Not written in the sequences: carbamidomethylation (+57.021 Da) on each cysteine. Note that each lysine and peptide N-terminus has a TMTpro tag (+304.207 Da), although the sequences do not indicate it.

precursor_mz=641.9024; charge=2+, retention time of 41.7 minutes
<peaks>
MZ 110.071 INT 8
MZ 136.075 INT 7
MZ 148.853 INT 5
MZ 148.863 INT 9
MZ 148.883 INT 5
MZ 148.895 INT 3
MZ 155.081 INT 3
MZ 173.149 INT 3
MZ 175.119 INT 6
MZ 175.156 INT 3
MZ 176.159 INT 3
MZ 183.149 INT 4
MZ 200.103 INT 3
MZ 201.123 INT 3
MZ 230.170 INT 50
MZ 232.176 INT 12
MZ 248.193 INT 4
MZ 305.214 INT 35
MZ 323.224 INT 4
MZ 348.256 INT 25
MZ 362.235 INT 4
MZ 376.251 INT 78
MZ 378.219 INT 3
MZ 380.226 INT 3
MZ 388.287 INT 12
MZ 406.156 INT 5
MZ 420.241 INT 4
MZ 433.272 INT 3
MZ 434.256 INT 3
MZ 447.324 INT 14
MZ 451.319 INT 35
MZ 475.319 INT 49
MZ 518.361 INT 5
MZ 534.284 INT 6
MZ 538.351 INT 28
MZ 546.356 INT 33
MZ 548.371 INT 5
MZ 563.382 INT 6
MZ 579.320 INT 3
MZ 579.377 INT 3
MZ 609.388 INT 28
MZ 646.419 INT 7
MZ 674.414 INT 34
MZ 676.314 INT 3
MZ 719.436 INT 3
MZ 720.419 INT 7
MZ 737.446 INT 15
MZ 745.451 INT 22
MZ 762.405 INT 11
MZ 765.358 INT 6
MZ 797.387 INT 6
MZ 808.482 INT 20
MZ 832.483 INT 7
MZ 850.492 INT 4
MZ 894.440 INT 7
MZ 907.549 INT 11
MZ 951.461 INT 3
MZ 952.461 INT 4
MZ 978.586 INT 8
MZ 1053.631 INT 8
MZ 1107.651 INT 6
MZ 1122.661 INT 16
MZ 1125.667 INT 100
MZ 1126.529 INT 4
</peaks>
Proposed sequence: LGAQASK
Certainty: 0.80
Next best: GLAQASK [0.20]
These differ by one swap of neighbours.
Observed mass: 1281.790 Da
Peaks accounted for for the first candidate: y1 at 451.319, y2 at 538.351, y3 at 609.388, y4 at 737.446, y5 at 808.482, b2 at 475.319, b3 at 546.356, b4 at 674.414, b5 at 745.451, b6 at 832.483, y4-18 at 719.436, y4-17 at 720.419, a2 at 447.324, a3 at 518.361, a4 at 646.419, cleaved tag at 305.214

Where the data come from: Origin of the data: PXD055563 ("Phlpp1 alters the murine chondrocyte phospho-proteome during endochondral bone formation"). Sample from Mus musculus. Sample conditions: material: chondrocytes; extract: total protein (unenriched); fraction: 09. Protease: trypsin. Instrument for these spectra: Orbitrap Fusion Lumos.